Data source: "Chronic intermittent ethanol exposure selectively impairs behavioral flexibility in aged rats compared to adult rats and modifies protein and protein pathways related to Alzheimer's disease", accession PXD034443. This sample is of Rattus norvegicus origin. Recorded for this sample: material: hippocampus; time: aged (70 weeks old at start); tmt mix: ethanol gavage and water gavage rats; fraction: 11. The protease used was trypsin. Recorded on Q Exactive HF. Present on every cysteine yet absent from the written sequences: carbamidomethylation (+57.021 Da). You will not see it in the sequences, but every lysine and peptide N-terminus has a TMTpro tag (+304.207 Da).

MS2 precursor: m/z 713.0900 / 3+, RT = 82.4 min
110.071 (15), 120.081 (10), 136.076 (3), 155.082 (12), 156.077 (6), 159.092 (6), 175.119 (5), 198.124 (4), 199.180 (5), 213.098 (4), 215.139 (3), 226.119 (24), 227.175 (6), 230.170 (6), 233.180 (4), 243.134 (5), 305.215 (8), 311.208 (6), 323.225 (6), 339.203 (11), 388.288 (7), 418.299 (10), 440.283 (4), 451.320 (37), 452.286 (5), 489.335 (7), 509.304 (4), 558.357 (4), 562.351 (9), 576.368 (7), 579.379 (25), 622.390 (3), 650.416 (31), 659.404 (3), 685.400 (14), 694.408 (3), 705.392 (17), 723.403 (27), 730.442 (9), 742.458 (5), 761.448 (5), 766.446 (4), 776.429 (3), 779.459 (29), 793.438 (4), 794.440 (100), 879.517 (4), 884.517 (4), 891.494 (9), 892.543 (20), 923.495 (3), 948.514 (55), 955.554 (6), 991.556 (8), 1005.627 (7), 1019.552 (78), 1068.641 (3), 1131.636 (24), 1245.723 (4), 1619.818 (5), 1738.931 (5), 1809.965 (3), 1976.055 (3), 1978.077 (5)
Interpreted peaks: 451.32 (y1 +K) | 579.38 (y2 +Q) | 650.42 (y3 +A) | 779.46 (y4 +E) | 892.54 (y5 +L) | 1005.63 (y6 +L) | 418.30 (b1 +I) | 489.34 (b2 +A) | 576.37 (b3 +S) | 723.40 (b4 +M(ox)) | 794.44 (b5 +A) | 891.49 (b6 +P) | 948.51 (b7 +G) | 1019.55 (b8 +A) | 1245.72 (b10 +LL) | 562.35 (y2-NH3) | 761.45 (y4-H2O) | 558.36 (b3-H2O) | 659.40 (b4-CH4SO) | 705.39 (b4-H2O) | 730.44 (b5-CH4SO) | 776.43 (b5-H2O) | 884.52 (b7-CH4SO) | 955.55 (b8-CH4SO) | 1068.64 (b9-CH4SO) | 766.45 (a5) | 991.56 (a8) | 155.08 (int(PG)) | 199.18 (int(LL-CO)) | 215.14 (int(LE-CO)) | 226.12 (int(APG)) | 227.18 (int(LL)) | 243.13 (int(LE)) | 339.20 (int(PGAL)) | 452.29 (int(PGALL)) | 305.22 (cleaved tag)
Best match: IASM(ox)APGALLLEAQK, near certain, 99%
Modified residues: oxidation on M4; Error: +0.4 ppm; Share of listed intensity explained: 78%; Backbone bonds with an ion: 14 of 14; Protein: Vacuolar protein sorting-associated protein 16 homolog (Vps16, A6HQ90); Measured neutral mass: 2136.248 Da; Stretches of unproven order: none
Further peaks fit a co-eluting peptide: GFLWDEGFHQLVVQR (3+), giving 175.12 (y1) | 509.30 (b2) | 622.39 (b3) | 742.46 (y6) | 879.52 (y7) | 923.50 (b5)